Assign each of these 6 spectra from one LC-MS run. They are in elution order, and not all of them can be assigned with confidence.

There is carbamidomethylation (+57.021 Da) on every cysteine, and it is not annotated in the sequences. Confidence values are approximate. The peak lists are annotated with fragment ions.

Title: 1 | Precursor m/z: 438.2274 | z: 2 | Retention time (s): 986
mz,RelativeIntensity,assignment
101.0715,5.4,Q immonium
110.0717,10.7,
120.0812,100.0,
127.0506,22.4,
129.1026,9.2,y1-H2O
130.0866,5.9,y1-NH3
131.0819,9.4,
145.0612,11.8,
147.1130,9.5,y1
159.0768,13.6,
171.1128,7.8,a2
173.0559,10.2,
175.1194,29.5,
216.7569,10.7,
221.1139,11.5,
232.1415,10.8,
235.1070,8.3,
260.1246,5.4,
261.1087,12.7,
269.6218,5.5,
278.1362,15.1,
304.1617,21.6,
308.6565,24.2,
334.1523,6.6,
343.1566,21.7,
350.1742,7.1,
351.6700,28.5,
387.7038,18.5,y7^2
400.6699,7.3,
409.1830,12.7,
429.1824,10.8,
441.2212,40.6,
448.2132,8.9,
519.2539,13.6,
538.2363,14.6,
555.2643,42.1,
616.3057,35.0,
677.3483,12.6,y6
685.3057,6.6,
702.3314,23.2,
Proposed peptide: TPSSVQEK (90%)
Order not shown by the fragments: S3-E7

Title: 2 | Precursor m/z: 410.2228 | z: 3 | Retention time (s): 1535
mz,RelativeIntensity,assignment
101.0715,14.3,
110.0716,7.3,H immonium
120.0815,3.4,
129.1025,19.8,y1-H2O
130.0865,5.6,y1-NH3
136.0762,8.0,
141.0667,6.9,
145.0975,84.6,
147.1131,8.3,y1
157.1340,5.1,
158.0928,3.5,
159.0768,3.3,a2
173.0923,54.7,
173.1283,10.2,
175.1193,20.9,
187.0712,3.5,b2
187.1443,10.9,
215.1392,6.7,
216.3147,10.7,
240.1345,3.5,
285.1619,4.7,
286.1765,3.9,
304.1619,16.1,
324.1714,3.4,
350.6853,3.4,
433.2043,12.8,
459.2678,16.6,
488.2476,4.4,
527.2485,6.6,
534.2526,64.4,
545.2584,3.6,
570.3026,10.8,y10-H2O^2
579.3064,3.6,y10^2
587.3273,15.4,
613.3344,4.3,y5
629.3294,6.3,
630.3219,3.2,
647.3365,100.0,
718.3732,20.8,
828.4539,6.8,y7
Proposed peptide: ADTISKSELHK (90%)
Order not shown by the fragments: T3-I4, S5-K6, S7-H10
Looks chimeric with: TALTEER/2 at m/z 410.22, with b2 173.0923, y1 175.1193, b3 286.1765, y2 304.1619, y3 433.2043, y4 534.2526, y5 647.3365, y6 718.3732

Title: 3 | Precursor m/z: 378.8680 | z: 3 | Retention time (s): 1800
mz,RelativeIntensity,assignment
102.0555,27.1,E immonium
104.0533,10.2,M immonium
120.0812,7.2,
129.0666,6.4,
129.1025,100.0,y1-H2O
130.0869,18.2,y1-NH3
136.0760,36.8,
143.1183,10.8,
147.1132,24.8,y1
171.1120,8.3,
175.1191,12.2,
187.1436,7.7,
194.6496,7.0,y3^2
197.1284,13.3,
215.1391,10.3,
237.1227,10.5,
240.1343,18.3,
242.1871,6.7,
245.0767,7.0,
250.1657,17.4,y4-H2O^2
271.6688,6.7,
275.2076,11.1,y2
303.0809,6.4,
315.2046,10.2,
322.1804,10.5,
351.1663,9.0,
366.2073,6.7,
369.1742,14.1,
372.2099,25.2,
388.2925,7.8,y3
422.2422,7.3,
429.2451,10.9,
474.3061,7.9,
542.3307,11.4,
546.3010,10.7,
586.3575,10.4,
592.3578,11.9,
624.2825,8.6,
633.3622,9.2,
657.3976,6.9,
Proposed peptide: GNVTMDEIKK (60%) / something unlisted (40%)

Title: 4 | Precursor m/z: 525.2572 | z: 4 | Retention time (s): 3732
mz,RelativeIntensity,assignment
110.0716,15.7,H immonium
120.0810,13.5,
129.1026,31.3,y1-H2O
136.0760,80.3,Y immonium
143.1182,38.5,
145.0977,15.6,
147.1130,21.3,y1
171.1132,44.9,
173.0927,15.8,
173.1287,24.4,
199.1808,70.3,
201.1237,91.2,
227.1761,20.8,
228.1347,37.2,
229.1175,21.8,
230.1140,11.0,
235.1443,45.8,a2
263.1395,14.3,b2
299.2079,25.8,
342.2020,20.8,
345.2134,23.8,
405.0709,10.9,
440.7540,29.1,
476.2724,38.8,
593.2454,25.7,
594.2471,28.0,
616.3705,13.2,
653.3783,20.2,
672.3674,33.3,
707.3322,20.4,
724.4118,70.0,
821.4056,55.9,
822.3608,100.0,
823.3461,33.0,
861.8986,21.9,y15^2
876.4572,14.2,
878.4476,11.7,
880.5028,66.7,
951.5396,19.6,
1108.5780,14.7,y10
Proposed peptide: YVISETCHPLEGNSVHQK (60%) / something unlisted (40%)

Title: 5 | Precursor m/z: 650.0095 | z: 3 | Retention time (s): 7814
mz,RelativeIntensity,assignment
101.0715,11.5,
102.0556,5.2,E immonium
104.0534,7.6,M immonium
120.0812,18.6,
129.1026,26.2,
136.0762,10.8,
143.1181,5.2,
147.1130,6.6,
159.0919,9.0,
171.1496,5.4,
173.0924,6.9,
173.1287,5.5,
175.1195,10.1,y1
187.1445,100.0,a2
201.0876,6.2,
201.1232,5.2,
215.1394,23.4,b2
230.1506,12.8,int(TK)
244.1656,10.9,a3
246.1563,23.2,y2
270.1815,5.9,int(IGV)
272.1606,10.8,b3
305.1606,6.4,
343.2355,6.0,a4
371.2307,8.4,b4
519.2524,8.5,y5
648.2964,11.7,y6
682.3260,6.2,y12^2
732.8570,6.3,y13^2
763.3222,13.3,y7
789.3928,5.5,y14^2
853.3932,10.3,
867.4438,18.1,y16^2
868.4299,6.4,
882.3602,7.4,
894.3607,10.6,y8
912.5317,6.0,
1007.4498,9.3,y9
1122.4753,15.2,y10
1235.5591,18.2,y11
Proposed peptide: TIGVITKLDLMDEGTDAR (99%)
Order not shown by the fragments: T1-I2, G14-D16

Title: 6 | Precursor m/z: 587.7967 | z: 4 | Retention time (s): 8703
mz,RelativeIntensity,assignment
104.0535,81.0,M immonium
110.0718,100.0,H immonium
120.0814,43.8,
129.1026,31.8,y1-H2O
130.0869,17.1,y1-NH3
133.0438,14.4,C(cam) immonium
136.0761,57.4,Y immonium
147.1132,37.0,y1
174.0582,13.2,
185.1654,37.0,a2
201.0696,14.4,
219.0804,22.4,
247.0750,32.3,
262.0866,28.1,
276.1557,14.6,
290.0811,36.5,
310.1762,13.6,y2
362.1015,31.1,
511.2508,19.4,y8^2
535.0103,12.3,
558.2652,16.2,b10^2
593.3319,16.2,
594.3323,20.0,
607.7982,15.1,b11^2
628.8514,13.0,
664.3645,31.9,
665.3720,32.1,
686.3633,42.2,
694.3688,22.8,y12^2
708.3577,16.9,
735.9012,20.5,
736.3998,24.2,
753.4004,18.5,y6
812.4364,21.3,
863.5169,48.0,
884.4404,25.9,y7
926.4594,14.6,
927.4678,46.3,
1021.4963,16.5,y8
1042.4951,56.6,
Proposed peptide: LVHWCHGAPGVIHMLMQAYK (90%)
Order not shown by the fragments: L1-A8, P9-G10, L15-A18

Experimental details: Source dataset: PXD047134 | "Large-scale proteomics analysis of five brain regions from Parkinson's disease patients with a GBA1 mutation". Sample: Homo sapiens. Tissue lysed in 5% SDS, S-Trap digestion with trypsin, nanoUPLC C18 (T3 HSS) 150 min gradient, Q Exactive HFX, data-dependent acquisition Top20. Sample details: material: brain tissue; clinical group: idiopathic Parkinson's disease. Enzymatic digestion was performed using trypsin. How were the ions fragmented? By HCD.